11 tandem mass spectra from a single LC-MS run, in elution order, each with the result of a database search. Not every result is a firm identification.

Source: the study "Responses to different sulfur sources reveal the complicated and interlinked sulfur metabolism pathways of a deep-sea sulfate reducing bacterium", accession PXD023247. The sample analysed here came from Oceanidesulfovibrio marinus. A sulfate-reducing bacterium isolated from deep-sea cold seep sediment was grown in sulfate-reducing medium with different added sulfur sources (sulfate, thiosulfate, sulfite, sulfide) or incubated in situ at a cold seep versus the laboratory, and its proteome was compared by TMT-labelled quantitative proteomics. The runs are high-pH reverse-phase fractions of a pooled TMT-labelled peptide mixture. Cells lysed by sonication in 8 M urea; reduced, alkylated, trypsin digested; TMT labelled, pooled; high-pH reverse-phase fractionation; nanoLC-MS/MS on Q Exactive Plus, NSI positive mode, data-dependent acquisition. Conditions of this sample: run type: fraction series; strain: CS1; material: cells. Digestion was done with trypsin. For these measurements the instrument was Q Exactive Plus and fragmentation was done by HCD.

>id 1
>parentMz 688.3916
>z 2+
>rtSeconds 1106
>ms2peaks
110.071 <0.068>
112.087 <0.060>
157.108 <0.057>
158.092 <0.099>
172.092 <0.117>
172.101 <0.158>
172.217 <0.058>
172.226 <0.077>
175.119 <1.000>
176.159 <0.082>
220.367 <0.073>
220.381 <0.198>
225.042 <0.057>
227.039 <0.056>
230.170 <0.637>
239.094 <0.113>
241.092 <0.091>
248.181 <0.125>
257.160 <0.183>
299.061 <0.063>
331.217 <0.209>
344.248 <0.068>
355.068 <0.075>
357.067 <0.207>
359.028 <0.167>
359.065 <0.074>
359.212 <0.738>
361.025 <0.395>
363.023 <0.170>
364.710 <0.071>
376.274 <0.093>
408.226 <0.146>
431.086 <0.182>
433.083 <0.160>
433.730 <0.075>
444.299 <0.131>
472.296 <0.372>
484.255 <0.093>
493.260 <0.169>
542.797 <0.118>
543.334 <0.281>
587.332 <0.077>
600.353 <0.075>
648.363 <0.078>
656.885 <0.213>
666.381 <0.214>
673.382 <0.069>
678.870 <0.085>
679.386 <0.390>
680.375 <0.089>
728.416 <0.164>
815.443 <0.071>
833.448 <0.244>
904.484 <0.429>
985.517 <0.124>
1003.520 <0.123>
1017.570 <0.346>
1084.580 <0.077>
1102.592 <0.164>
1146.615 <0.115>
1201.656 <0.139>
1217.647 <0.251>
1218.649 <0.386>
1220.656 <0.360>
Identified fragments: 175.119 y1, 648.363 y6, 833.448 y8, 904.484 y9, 1017.570 y10, 359.212 b1, 472.296 b2, 543.334 b3, 600.353 b4, 728.416 b5, 815.443 b6, 1003.520 b8, 1102.592 b9, 1201.656 b10, 157.108 y1-H2O, 158.092 y1-NH3, 257.160 y2-NH3, 408.226 y8-H2O²⁺, 985.517 b8-H2O, 1084.580 b9-H2O, 331.217 a1, 444.299 a2, 679.386 p-H2O²⁺, 112.087 R-NH3 immonium, 230.170 intact tag
Peptide call: [TMT6plex]-EIAGQSSTVVR (prob. 99%)
Elemental formula: C55[13C]4H103N16[15N]O20; Explained intensity: 54%

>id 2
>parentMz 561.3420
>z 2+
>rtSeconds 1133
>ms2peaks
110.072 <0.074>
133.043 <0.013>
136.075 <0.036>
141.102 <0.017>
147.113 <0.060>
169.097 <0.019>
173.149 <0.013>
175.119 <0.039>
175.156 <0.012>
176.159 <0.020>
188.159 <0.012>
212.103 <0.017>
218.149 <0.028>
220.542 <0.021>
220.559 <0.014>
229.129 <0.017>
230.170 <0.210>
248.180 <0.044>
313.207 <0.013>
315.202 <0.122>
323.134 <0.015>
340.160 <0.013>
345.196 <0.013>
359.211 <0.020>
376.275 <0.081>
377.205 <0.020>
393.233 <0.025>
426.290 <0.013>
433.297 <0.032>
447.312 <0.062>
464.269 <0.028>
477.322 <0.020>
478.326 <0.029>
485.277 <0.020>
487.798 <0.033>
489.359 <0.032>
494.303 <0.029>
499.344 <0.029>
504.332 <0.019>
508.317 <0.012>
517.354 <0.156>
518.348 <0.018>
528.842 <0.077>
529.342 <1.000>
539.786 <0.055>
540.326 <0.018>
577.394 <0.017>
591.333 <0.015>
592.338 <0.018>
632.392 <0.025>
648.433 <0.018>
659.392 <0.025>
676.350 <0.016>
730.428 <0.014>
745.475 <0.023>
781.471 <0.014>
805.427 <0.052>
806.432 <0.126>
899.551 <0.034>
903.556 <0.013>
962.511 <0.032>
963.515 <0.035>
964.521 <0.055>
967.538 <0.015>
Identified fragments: 376.275 y1, 433.297 y2, 504.332 y3, 632.392 y5, 745.475 y6, 377.205 b1, 426.290 b2-CH4SO, 529.342 p-CH4SO²⁺, 230.170 intact tag
Peptide call: [TMT6plex]-M[Oxidation]LGAAGK[TMT6plex] (prob. 75%)

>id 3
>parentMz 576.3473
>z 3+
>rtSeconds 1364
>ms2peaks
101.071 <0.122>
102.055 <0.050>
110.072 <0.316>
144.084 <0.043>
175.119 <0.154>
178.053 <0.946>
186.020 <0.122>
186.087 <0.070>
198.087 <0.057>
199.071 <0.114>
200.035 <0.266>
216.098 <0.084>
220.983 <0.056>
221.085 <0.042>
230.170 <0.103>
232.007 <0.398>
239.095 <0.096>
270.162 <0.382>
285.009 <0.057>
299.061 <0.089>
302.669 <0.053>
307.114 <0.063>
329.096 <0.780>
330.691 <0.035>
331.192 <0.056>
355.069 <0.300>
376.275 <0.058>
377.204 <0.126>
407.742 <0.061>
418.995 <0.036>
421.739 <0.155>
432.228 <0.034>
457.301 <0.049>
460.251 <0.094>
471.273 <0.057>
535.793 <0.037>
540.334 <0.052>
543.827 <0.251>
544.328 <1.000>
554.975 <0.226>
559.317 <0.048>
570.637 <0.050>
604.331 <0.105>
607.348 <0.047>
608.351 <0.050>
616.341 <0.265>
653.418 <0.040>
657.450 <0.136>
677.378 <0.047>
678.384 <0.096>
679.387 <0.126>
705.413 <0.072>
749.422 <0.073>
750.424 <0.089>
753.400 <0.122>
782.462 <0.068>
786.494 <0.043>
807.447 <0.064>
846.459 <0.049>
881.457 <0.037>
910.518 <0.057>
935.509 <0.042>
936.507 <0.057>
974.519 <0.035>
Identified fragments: 376.275 y1, 657.450 y4, 786.494 y5, 705.413 b4, 421.739 b5²⁺, 471.273 b6²⁺, 535.793 b7²⁺, 102.055 E immonium, 110.072 H immonium, 230.170 intact tag
Peptide call: K[TMT6plex]AFEHVEPAIK[TMT6plex] (prob. 55%) or [TMT6plex]-KAFEHVEPAIK[TMT6plex] (prob. 5%)
These differ only in where the modification sits.

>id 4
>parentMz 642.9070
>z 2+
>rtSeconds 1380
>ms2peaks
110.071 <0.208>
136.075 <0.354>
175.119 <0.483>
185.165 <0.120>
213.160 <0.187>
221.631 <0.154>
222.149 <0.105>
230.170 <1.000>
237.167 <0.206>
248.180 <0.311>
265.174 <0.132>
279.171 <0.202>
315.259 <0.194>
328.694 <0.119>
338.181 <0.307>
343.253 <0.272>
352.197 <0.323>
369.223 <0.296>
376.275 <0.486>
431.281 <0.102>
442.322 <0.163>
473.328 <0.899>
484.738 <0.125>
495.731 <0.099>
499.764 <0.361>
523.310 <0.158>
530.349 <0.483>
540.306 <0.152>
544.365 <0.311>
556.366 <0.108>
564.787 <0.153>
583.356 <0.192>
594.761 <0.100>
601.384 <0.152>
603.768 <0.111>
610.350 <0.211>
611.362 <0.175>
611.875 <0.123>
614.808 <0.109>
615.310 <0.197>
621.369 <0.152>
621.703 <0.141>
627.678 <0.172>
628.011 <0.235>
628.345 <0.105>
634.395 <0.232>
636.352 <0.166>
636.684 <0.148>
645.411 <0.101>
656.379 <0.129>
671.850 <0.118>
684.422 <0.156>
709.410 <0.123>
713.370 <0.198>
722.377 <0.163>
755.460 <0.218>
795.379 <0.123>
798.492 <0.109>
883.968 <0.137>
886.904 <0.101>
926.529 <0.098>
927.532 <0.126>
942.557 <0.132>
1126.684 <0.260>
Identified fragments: 376.275 y1, 530.349 y3, 601.384 y4, 942.557 y7, 343.253 b1, 442.322 b2, 556.366 b3, 684.422 b4, 755.460 b5, 315.259 a1, 634.395 p-NH3²⁺, 230.170 intact tag
Peptide call: [TMT6plex]-IVNQAPGK[TMT6plex] (prob. 98%)
Elemental formula: C52[13C]8H103N13[15N]2O15; Explained intensity: 26%

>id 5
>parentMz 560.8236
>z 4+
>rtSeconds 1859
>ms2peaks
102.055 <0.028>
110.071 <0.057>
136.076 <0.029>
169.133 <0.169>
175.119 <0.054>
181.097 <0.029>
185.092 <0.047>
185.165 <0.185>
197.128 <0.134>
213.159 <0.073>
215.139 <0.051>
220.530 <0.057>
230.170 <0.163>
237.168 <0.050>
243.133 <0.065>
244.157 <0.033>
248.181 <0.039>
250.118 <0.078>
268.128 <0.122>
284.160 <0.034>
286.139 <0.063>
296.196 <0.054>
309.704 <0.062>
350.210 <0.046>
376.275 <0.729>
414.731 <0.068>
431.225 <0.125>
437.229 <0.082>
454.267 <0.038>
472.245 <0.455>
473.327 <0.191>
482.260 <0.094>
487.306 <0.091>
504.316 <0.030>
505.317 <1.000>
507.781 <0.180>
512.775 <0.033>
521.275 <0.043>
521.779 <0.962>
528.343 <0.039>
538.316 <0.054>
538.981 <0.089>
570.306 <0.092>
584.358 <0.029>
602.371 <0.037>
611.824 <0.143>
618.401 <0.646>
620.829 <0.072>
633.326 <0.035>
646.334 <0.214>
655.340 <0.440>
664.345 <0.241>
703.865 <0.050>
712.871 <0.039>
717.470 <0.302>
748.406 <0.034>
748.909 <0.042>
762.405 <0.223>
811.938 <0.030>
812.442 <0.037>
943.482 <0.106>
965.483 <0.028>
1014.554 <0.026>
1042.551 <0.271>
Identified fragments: 376.275 y1, 505.317 y2, 618.401 y3, 309.704 y3²⁺, 717.470 y4, 350.210 b4²⁺, 414.731 b5²⁺, 943.482 b6, 472.245 b6²⁺, 1042.551 b7, 521.779 b7²⁺, 570.306 b8²⁺, 620.829 b9²⁺, 664.345 b10²⁺, 712.871 b11²⁺, 762.405 b12²⁺, 811.938 b13²⁺, 487.306 y2-H2O, 244.157 y2-H2O²⁺, 512.775 b7-H2O²⁺, 611.824 b9-H2O²⁺, 655.340 b10-H2O²⁺, 703.865 b11-H2O²⁺, 1014.554 a7, 169.133 VP-CO internal, 185.092 SP internal, 185.165 VI-CO internal, 197.128 VP internal, 213.159 VI internal, 215.139 IE-CO internal, 243.133 IE internal, 268.128 PTS-H2O internal, 284.160 SPV internal, 286.139 PTS internal, 296.196 PVV internal, 482.260 PTSPV internal, 102.055 E immonium, 110.071 H immonium, 230.170 intact tag, 812.442 b13²⁺ M+1
Peptide call: [TMT6plex]-KGFHEDVPTSPVVIEK[TMT6plex] (prob. 60%) or K[TMT6plex]GFHEDVPTSPVVIEK[TMT6plex] (prob. 40%)
These differ only in where the modification sits.

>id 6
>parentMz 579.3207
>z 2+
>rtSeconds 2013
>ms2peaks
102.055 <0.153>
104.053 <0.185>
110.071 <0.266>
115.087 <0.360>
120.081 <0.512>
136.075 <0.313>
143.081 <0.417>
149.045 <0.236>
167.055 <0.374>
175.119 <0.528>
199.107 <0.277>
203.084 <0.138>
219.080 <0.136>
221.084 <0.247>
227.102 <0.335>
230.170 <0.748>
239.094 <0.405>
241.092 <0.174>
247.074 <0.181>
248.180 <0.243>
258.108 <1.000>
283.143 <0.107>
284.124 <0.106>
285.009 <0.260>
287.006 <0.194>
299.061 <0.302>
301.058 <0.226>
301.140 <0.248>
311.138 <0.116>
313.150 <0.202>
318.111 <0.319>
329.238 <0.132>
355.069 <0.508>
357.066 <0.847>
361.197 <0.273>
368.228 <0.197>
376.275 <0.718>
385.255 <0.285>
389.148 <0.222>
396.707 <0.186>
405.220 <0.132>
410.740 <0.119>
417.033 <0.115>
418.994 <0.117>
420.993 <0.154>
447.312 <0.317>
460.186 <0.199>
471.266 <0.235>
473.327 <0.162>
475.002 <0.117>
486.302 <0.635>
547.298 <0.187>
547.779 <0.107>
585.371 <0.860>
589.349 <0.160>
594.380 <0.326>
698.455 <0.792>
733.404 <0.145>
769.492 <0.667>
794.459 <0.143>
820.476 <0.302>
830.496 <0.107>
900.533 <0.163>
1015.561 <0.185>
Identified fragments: 175.119 y1, 385.255 y3, 486.302 y4, 585.371 y5, 698.455 y6, 769.492 y7, 900.533 y8, 1015.561 y9, 143.081 b2, 258.108 b3, 389.148 b4, 460.186 b5, 368.228 y3-NH3, 115.087 a2, 318.111 ADM internal, 104.053 M immonium
Peptide call: AADMALVTPLR (prob. 99%)
Elemental formula: C50H88N14O15S; Explained intensity: 37%

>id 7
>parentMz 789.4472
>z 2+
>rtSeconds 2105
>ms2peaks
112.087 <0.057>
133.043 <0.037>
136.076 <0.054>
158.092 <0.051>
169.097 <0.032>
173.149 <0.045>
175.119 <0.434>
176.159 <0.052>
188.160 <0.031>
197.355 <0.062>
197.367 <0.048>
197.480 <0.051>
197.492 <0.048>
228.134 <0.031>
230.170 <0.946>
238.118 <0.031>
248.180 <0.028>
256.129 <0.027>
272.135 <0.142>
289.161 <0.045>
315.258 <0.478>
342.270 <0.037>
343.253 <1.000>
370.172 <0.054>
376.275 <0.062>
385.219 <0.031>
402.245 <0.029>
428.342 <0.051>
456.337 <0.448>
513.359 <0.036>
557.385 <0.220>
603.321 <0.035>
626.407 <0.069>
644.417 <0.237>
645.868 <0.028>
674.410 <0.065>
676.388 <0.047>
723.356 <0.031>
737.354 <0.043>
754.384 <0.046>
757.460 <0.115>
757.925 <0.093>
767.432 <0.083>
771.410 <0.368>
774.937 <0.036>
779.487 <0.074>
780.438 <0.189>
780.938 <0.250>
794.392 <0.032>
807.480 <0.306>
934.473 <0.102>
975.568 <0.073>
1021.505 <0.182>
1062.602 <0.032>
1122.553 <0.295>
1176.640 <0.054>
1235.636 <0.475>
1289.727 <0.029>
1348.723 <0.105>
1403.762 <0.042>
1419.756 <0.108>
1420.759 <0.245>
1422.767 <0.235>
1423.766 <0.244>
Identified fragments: 175.119 y1, 289.161 y2, 402.245 y3, 603.321 y5, 771.410 y7, 934.473 y8, 1021.505 y9, 1122.553 y10, 1235.636 y11, 343.253 b1, 456.337 b2, 557.385 b3, 644.417 b4, 807.480 b5, 975.568 b7, 1062.602 b8, 1176.640 b9, 1289.727 b10, 1403.762 b11, 158.092 y1-NH3, 272.135 y2-NH3, 385.219 y3-NH3, 754.384 y7-NH3, 626.407 b4-H2O, 315.258 a1, 428.342 a2, 779.487 a5, 780.438 p-H2O²⁺, 780.938 p-NH3²⁺, 169.097 PA internal, 228.134 NL internal, 238.118 PAS-H2O internal, 256.129 PAS internal, 370.172 PASN internal, 112.087 R-NH3 immonium, 136.076 Y immonium, 230.170 intact tag
Peptide call: [TMT6plex]-ILTSYPASNLNR (prob. 99%)
Elemental formula: C67[13C]4H117N18[15N]O21; Explained intensity: 77%

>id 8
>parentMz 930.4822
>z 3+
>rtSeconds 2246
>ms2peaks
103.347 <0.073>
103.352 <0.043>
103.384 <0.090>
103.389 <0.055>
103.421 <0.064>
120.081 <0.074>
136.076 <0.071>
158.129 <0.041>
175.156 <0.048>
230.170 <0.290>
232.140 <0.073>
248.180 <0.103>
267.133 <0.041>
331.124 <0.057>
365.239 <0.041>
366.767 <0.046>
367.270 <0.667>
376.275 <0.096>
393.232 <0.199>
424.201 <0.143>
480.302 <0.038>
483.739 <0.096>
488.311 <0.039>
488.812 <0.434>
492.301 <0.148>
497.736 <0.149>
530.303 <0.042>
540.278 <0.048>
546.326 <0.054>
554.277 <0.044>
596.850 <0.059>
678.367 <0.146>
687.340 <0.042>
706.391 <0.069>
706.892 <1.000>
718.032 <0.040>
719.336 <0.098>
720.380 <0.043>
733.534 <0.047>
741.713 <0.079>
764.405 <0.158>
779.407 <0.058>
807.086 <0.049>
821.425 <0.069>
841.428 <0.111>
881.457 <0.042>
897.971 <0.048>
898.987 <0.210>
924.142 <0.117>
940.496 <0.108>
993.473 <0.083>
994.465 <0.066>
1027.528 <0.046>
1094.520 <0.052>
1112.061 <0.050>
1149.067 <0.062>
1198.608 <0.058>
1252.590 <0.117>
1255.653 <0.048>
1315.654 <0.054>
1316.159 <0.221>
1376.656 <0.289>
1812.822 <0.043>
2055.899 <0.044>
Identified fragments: 376.275 y1, 733.534 y2, 367.270 y2²⁺, 488.812 y4²⁺, 546.326 y5²⁺, 596.850 y6²⁺, 706.892 y8²⁺, 764.405 y9²⁺, 881.457 y11²⁺, 1149.067 y16²⁺, 1198.608 y17²⁺, 393.232 b1, 492.301 b2, 678.367 b4, 841.428 b5, 940.496 b6, 1027.528 b7, 1376.656 b10, 1812.822 b14, 2055.899 b16, 480.302 y4-NH3²⁺, 365.239 a1, 924.142 p-H2O³⁺, 120.081 F immonium, 136.076 Y immonium, 230.170 intact tag
Peptide call: [TMT6plex]-YVGEYVSSFN[Deamidated]GYTDQDK[TMT6plex]K[TMT6plex] with an M+1 precursor (prob. 90%)
Elemental formula: C118[13C]12H193N24[15N]3O40; Explained intensity: 61%

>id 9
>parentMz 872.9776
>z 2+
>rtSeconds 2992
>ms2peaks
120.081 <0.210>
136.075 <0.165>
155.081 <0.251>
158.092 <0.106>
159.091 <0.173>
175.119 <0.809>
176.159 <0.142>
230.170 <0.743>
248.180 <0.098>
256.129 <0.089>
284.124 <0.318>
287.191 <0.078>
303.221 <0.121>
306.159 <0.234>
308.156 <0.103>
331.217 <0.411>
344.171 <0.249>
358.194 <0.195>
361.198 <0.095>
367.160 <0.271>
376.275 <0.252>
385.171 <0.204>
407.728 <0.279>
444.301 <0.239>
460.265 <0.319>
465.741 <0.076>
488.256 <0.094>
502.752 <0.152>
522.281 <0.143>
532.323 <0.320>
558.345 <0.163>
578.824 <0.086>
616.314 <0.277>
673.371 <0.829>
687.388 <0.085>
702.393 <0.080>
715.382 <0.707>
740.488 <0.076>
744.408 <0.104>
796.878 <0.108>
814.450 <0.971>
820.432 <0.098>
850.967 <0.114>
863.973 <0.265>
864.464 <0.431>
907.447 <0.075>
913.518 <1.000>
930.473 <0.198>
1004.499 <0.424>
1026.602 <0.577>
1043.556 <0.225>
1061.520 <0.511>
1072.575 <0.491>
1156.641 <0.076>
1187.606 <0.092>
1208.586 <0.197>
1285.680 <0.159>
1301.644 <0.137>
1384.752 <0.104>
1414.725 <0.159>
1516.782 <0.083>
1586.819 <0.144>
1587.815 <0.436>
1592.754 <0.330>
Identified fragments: 175.119 y1, 361.198 y2, 460.265 y3, 702.393 y5, 1072.575 y9, 1187.606 y10, 1301.644 y11, 1414.725 y12, 331.217 b1, 444.301 b2, 558.345 b3, 673.371 b4, 744.408 b5, 930.473 b7, 1043.556 b8, 1156.641 b9, 1285.680 b10, 1384.752 b11, 158.092 y1-NH3, 344.171 y2-NH3, 303.221 a1, 863.973 p-H2O²⁺, 864.464 p-NH3²⁺, 159.091 W immonium, 230.170 intact tag
Peptide call: [TMT6plex]-TLNDAEGIIEVWR (prob. 99%)
Elemental formula: C75[13C]4H126N19[15N]O24; Explained intensity: 40%

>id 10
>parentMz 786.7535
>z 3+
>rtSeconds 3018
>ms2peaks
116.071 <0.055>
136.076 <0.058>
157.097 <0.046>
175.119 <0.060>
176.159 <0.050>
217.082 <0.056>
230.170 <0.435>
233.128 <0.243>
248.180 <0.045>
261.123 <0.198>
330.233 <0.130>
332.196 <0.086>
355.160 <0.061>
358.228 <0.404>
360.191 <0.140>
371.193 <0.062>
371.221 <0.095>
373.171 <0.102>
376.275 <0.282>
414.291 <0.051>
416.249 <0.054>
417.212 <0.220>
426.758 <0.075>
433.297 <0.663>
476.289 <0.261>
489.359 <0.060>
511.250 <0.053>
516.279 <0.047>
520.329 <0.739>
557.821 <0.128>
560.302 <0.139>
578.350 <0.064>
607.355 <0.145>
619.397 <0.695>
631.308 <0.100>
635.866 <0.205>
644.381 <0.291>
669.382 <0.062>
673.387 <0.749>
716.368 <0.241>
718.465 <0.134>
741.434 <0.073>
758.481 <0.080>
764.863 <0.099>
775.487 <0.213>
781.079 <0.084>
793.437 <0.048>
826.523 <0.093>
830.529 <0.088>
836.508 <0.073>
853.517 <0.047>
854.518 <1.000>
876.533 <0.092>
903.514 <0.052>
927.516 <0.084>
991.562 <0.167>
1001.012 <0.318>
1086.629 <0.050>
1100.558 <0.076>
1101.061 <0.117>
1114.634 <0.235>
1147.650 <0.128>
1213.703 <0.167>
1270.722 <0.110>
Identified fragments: nothing assigned
Peptide call: no confident match

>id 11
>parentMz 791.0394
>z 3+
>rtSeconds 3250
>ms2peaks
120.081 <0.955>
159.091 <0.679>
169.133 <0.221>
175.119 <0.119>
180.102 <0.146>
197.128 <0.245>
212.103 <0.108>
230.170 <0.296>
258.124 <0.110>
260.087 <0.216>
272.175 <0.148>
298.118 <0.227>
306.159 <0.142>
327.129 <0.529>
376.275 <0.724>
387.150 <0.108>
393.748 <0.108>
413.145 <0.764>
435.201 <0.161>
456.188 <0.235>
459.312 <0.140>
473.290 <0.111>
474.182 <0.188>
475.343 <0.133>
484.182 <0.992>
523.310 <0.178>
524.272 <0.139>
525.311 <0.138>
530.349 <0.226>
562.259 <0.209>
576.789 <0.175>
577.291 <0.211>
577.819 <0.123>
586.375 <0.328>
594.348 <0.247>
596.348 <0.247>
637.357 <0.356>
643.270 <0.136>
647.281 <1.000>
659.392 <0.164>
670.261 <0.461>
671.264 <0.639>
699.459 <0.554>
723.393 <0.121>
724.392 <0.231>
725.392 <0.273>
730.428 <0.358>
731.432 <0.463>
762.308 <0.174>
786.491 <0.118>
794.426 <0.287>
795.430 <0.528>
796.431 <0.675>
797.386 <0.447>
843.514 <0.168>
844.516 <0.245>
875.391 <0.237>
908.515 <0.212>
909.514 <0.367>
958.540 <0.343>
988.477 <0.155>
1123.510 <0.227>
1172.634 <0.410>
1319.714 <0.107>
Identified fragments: 175.119 y1, 306.159 y2, 435.201 y3, 647.281 y5, 762.308 y6, 875.391 y7, 988.477 y8, 524.272 b2, 637.357 b3, 797.386 b4, 1123.510 b7, 230.170 intact tag
Peptide call: [TMT6plex]-MYIC[Carbamidomethyl]PNDLM[Oxidation]ILDPDEMR (prob. 99%)
Elemental formula: C98[13C]4H164N23[15N]O32S4; Explained intensity: 18%